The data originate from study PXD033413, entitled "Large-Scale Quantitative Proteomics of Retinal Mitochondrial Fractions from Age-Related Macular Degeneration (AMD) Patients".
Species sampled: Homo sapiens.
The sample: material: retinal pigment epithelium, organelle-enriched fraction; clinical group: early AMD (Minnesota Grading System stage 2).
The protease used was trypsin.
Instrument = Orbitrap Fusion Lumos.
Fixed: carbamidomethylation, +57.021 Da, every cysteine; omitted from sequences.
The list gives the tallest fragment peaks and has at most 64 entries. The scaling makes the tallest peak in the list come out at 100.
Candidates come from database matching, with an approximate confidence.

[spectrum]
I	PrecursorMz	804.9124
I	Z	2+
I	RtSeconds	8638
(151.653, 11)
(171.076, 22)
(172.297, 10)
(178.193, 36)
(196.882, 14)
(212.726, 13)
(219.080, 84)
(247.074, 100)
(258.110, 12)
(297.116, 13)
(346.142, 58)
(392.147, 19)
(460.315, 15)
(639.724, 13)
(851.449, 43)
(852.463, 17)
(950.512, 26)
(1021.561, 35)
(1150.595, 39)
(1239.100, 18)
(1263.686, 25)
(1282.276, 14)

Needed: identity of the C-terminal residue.
Lysine (K)

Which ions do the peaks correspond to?
460.32 = y4, 851.45 = y7, 950.51 = y8, 1021.56 = y9, 1150.60 = y10, 1263.69 = y11, 247.07 = b2, 346.14 = b3, 219.08 = a2, 392.15 = int. FED

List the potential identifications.
DMVIEAVFEDLSLK
Estimated confidence: high, 99%

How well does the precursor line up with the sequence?
By calculation the m/z is 804.9131, which means an error of -0.9 ppm.

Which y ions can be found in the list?
y4, y7, y8, y9, y10 and y11.

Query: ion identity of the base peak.
m/z 247.074, ion b2, the first 2 residues (DM), charge 1+.